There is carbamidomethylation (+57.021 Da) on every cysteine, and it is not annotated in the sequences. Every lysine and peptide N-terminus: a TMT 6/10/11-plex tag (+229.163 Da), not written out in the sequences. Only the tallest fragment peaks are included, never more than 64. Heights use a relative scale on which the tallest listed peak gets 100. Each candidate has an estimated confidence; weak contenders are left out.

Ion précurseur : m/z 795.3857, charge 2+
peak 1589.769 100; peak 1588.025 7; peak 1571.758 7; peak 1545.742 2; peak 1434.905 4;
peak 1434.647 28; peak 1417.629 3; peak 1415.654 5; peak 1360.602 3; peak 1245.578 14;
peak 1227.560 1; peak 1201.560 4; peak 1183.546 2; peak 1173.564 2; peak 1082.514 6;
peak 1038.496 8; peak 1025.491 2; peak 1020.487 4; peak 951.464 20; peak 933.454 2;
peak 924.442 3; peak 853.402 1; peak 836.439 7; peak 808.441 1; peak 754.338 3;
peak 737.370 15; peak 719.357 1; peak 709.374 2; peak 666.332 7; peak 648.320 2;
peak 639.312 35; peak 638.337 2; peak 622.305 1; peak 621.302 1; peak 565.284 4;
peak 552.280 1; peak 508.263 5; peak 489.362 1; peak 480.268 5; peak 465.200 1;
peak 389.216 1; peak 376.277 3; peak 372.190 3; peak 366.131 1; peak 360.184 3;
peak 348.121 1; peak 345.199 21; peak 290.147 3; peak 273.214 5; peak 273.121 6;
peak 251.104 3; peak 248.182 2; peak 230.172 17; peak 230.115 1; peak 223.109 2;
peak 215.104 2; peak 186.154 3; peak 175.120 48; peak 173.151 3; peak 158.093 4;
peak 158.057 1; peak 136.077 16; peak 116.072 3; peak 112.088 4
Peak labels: {"175.12": "y1", "290.15": "y2", "389.22": "y3", "552.28": "y4", "639.31": "y5", "754.34": "y6", "853.40": "y7", "924.44": "y8", "1025.49": "y9", "1082.51": "y10", "1245.58": "y11", "345.20": "b1", "508.26": "b2", "565.28": "b3", "666.33": "b4", "737.37": "b5", "836.44": "b6", "951.46": "b7", "1038.50": "b8", "1201.56": "b9", "1415.65": "b11", "158.09": "y1-NH3", "273.12": "y2-NH3", "372.19": "y3-NH3", "621.30": "y5-H2O", "1227.56": "y11-H2O", "648.32": "b4-H2O", "719.36": "b5-H2O", "933.45": "b7-H2O", "1020.49": "b8-H2O", "1183.55": "b9-H2O", "480.27": "a2", "638.34": "a4", "709.37": "a5", "808.44": "a6", "1173.56": "a9", "1589.77": "parent", "215.10": "internal VD", "223.11": "internal SY-CO", "230.12": "internal GTA", "251.10": "internal SY", "348.12": "internal DSY-H2O", "366.13": "internal DSY", "465.20": "internal VDSY", "112.09": "Imm-R-NH3", "136.08": "Imm-Y", "230.17": "tag ion"}
Top hit: DYGTAVDSYVDR
Match confidence: 99%
Other candidates: none found
Formula: C66[13C]4H105N16[15N]O25
Error: -0.2 ppm
Bonds covered: 11 of 11
Protein's organism: Cupriavidus necator
Neutral mass: 1588.757 Da

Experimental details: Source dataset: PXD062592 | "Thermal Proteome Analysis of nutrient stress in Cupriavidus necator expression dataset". Species: Cupriavidus necator H16. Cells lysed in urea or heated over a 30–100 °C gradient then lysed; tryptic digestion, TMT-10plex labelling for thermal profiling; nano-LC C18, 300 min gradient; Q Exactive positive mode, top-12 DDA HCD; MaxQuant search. The sample: strain: H16; material: cells. The peptides come from proteins digested with trypsin. These spectra were measured on Q Exactive. These are deconvoluted peaks, so an ion of higher charge, the precursor included, can appear at its 1+ m/z.